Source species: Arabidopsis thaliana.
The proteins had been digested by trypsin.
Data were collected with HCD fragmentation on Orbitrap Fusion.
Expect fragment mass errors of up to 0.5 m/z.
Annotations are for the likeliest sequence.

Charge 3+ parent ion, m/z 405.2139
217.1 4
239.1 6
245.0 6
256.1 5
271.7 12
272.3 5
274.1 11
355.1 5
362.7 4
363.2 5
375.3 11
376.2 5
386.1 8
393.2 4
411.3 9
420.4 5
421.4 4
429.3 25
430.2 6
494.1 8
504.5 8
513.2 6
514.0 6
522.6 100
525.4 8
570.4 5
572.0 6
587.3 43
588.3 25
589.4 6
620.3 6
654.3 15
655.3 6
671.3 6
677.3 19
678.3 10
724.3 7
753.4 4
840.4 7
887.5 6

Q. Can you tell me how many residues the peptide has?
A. 11 residues long.

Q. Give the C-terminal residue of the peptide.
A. R, arginine.

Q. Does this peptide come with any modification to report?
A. Nope.

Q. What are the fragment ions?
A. 522.6 is y9++, 429.3 is y7++, 654.3 is b7-H2O or y5-NH3, 271.7 is y4++, 411.3 is y3-NH3, 386.1 is y6++, 494.1 is y8++, 671.3 is y5, 572.0 is y10++

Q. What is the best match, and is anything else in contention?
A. AVGESVENPRR
Conf.: 0.99